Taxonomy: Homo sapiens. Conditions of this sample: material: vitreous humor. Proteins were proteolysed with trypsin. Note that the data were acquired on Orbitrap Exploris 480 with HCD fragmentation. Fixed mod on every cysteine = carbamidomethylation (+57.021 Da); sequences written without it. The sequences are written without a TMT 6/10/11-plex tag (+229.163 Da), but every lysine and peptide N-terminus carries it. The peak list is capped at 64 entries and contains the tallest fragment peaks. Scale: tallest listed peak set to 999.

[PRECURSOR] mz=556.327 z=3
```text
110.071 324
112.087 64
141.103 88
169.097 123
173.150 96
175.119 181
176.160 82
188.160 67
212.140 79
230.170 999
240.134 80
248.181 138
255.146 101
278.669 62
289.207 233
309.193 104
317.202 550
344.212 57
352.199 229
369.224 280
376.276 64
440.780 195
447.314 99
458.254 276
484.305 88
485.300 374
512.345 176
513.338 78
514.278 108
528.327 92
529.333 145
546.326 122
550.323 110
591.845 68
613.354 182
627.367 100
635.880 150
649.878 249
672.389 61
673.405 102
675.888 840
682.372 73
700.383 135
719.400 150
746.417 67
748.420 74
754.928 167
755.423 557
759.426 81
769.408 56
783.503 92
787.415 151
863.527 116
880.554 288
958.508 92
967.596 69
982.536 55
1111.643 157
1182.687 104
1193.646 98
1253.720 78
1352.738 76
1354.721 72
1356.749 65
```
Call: SPAAGSSPGKPPR
Assignment confidence: 0.99
Other contenders: none in contention
Formula: C67[13C]8H125N19[15N]2O21
Taxon: Homo sapiens
Measured neutral mass: 1665.959 Da
Peptide ends: one end was not made by the enzyme
Order not fixed by the main ion series: G9-K10
Matched peaks:
R-NH3 immonium	112.087
int PA-CO	141.103
int PA	169.097
y1	175.119
cleaved tag	230.170
int PAA	240.134
y2-NH3	255.146
a1	289.207
b1	317.202
y3-NH3	352.199
y3	369.224
y6²⁺	440.780
y7²⁺	484.305
b3	485.300
prec-H2O³⁺	550.323
y10²⁺	591.845
b5	613.354
y11²⁺	627.367
b10²⁺	649.878
a6	672.389
y12²⁺	675.888
b6-H2O	682.372
b6	700.383
a7	759.426
b7-H2O	769.408
y5	783.503
b7	787.415
y6-NH3	863.527
y6	880.554
y7	967.596
y9	1111.643
y10	1182.687
y11	1253.720